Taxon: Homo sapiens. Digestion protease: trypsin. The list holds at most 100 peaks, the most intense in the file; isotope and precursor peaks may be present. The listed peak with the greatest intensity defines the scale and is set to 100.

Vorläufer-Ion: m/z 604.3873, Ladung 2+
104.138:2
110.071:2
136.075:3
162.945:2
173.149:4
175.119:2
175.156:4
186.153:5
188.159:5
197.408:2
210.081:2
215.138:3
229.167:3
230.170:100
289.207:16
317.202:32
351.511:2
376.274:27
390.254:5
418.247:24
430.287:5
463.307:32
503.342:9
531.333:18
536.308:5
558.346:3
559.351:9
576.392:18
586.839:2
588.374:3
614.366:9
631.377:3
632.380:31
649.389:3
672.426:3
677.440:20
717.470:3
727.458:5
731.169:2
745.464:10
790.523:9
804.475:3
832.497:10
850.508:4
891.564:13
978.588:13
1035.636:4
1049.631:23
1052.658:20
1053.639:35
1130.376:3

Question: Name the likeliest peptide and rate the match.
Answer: (+229.16)-STLTLSK(+229.16) [confident]

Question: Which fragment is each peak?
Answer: intact tag 230.170, y2 463.307, b1 317.202, b4 632.380, y1 376.274, b2 418.247, y4 677.440, b3 531.333, y3 576.392, a1 289.207, y6 891.564, b6 832.497, b5 745.464, a3 503.342, y5 790.523, b4-H2O 614.366, b5-H2O 727.458, a2 390.254, a5 717.470, int. TL 215.138